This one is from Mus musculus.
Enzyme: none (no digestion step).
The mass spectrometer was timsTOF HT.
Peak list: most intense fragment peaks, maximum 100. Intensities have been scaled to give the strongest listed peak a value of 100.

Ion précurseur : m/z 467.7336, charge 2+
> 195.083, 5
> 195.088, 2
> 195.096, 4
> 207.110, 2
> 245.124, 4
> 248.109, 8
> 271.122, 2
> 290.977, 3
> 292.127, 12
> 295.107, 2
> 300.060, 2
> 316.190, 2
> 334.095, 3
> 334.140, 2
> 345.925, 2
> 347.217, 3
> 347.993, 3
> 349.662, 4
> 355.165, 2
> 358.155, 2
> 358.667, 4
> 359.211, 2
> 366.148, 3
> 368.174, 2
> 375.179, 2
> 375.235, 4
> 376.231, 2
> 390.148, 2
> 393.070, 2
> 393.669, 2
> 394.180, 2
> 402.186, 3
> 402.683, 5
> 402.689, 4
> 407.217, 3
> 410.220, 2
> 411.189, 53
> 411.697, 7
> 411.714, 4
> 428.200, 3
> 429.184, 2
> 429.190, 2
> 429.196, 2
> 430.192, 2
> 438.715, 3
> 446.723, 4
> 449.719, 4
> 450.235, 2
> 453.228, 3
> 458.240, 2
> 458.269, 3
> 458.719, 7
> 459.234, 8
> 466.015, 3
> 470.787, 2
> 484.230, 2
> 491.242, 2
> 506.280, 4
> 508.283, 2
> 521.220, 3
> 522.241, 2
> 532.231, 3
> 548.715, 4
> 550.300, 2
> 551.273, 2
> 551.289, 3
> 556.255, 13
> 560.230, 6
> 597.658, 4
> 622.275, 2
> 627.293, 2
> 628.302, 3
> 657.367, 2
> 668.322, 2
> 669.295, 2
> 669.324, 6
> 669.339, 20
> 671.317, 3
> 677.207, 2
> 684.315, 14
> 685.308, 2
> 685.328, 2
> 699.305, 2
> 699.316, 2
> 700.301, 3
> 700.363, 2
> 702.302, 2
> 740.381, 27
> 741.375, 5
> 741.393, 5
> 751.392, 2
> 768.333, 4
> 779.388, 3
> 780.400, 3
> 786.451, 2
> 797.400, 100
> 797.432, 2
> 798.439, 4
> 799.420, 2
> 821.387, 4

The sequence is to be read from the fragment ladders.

Precursor at m/z 467.7336 and 2+, hence neutral mass 933.453 Da.

The y ions, taken from the C-terminus, build up from water plus a proton (19.018):
y(n) 375.235: +356.217 = residues left unassigned
y(n) 506.280: +131.045 = M
y(n) 669.339: +163.059 = Y
y(n) 740.381: +71.042 = A
y(n) 797.400: +57.019 = G
From the last y ion to the whole peptide (MH+): 137.06 = H

b-ion ladder, read starting at the N-terminus, from a single proton (1.007):
b2 195.088: +194.081 = a gap that fits G + H (order open)
b4 429.190: +234.102 = a gap that fits A + Y, or F + S, or H + P (order open)
b5 560.230: +131.040 = M
MH+ less water exceeds the last b ion by 356.22, corresponding to residues left unassigned

The steps fix HGAYM(356.217 Da), where a mass stands for residues that they leave open.

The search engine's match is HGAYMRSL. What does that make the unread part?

The gap of 356.217 is RSL, calculated 356.217.
Total: 933.449 Da calculated, 933.453 Da from the precursor.

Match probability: 99%
Explained peaks: 375.24 = y3 +RSL, 506.28 = y4 +M, 669.34 = y5 +Y, 740.38 = y6 +A, 797.40 = y7 +G, 195.09 = b2 +HG, 429.19 = b4 +AY, 560.23 = b5 +M, 358.67 = b6²⁺ +R, 402.19 = b7²⁺ +S, 779.39 = y7-H2O, 699.31 = b6-NH3, 349.66 = b6-H2O²⁺, 393.67 = b7-NH3²⁺, 292.13 = internal-GAY, 366.15 = internal-AYM, 375.18 = internal-MRS